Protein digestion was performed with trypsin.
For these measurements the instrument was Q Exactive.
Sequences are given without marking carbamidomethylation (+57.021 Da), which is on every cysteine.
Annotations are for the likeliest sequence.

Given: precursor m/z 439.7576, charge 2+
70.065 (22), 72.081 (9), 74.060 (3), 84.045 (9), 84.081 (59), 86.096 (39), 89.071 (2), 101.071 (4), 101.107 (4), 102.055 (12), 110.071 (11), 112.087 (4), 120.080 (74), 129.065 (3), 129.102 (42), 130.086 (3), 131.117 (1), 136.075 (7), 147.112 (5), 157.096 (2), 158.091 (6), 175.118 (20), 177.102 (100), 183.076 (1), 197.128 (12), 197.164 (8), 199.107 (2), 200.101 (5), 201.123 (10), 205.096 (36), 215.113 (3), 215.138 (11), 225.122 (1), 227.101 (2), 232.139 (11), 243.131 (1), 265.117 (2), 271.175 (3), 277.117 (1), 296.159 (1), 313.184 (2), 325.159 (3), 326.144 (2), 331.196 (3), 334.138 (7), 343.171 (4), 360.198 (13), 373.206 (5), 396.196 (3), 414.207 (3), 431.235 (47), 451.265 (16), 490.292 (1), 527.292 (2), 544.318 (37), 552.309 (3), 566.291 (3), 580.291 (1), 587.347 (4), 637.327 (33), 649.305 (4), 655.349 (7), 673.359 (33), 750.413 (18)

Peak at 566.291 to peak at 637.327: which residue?
The gap comes to 71.036. The residue that fits is alanine (A), residue mass 71.037.

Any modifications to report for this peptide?
None to report.

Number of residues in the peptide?
7 amino acid residues.

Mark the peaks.
175.118 y(1), 451.265 y(3), 566.291 y(4), 637.327 y(5), 750.413 y(6), 296.159 b(5)^2, 158.091 y(1)-17, 271.175 y(2)-17, 101.107 a(1), 84.081 imm. K-17, 86.096 imm. L/I, 112.087 imm. R-17, 136.075 imm. Y

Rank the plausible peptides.
1. KIADYLR (99%)
Probably mixed in: GFEIAQGR (2+), giving 205.096 b(2), 232.139 y(2), 334.138 b(3), 360.198 y(3), 431.235 y(4), 544.318 y(5), 673.359 y(6)